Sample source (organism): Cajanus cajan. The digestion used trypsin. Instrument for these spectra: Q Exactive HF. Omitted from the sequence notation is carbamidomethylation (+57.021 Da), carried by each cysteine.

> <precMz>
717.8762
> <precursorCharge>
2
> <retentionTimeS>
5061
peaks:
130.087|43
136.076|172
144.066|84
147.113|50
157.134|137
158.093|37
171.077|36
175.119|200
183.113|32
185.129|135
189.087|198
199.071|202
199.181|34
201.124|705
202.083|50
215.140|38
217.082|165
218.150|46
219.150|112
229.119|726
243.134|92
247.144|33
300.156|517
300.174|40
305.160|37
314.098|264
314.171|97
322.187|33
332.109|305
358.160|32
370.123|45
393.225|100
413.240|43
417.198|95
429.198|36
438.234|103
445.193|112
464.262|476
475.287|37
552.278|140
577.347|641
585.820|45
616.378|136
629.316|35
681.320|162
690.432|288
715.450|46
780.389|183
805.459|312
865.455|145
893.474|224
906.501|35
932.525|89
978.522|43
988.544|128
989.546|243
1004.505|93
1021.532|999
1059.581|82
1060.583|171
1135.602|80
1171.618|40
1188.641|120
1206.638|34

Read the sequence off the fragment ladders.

Neutral precursor mass: 1433.738 Da, from m/z 717.8762 at charge 2+.

y-ion ladder, read starting at the C-terminus, from H2O plus a proton (19.018):
y1 147.113: +128.095 = K
y2 218.150: +71.037 = A
y4 438.234: +220.084 = perhaps G + Y (order unknown)
y5 552.278: +114.044 = N
y6 681.320: +129.042 = E
y7 780.389: +99.069 = V
y8 893.474: +113.085 = L/I
y10 1135.602: +242.128 = perhaps E + L/I, or K + N (order unknown)
y11 1206.638: +71.036 = A
Step from the last y ion to MH+: 228.11 = perhaps D + L/I, or E + V, or M + P (order unknown)

b series, N-terminal end first, starting from the mass of a proton (1.007):
b2 229.119: +228.112 = perhaps D + L/I, or E + V, or M + P (order unknown)
b3 300.156: +71.037 = A
b4 413.240: +113.084 = L/I

From b 413.240, y 893.474 and the neutral mass: 129.04 = E

Partial sequence: <228.112>ALELVEN<220.084>AK. I and L are not distinguished.

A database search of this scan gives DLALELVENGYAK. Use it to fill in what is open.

- DL: calculated 228.111, observed 228.112
- GY: calculated 220.085, observed 220.084
The peptide's calculated mass is 1433.740 Da.

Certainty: 0.99
Peaks accounted for: 130.087 is y1-NH3; 136.076 is immonium Y; 147.113 is y1; 201.124 is a2; 218.150 is y2; 229.119 is b2; 300.156 is b3; 314.171 is internal ALE; 413.240 is b4; 438.234 is y4; 552.278 is y5; 681.320 is y6; 780.389 is y7; 893.474 is y8; 1004.505 is y9-H2O; 1135.602 is y10; 1206.638 is y11